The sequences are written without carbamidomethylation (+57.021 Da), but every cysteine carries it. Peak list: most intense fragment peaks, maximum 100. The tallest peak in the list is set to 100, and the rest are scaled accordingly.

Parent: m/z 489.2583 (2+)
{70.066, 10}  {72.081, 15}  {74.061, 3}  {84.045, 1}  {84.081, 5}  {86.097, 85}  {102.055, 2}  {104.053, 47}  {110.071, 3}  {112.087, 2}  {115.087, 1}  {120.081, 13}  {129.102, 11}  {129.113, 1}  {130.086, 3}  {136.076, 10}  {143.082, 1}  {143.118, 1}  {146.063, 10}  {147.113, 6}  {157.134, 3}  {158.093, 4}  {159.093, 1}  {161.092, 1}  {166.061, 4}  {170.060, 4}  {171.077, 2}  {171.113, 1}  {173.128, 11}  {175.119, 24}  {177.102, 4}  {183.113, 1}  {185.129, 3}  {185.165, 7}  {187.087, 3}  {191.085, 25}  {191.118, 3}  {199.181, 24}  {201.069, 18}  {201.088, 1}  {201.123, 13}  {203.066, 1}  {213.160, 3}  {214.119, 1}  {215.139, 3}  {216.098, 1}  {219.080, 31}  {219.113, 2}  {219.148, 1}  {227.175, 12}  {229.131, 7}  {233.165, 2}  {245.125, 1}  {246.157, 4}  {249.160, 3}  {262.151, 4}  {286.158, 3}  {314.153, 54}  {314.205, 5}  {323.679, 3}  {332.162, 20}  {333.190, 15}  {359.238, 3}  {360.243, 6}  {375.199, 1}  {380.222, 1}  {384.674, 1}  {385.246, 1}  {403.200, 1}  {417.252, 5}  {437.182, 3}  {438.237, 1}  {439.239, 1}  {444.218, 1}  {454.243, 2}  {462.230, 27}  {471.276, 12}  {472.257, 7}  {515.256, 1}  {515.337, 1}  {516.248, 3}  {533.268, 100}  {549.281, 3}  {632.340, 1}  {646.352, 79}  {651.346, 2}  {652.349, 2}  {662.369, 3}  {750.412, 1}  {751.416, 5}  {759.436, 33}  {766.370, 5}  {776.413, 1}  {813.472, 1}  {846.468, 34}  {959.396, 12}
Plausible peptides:
1. MSLLAEASR - 99%
Formula: C40H72N12O14S; Calculated monoisotopic mass: 976.5012 Da; Error: +0.9 ppm; Bonds covered: 8 of 8; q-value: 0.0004
Identified fragments:
175.119 → y(1)
262.151 → y(2)
333.190 → y(3)
462.230 → y(4)
533.268 → y(5)
646.352 → y(6)
323.679 → y(6)++
759.436 → y(7)
380.222 → y(7)++
846.468 → y(8)
219.080 → b(2)
332.162 → b(3)
158.093 → y(1)-NH3
245.125 → y(2)-NH3
444.218 → y(4)-H2O
515.256 → y(5)-H2O
201.069 → b(2)-H2O
314.153 → b(3)-H2O
191.085 → a(2)
157.134 → int. LA-CO
173.128 → int. SL-CO
183.113 → int. SL-H2O
185.129 → int. LA
199.181 → int. LL-CO
201.088 → int. AE
201.123 → int. SL
227.175 → int. LL
314.205 → int. SLL
385.246 → int. SLLA
84.045 → imm(E-H2O)
86.097 → imm(L/I)
102.055 → imm(E)
104.053 → imm(M)
112.087 → imm(R-NH3)
129.113 → imm(R)

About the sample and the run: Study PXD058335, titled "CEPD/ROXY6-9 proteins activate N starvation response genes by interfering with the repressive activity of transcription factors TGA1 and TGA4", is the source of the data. Taxonomy: Arabidopsis thaliana. The sample: strain: Col-0; material: root; treatment: biotin 150 µM, 1 h; extract: streptavidin pull-down of biotinylated proteins. Proteolytic enzyme: trypsin. The measurements were made on Q Exactive HF. Peaks come from MaxQuant's processed lists, in which most multiply charged fragments are given as 1+.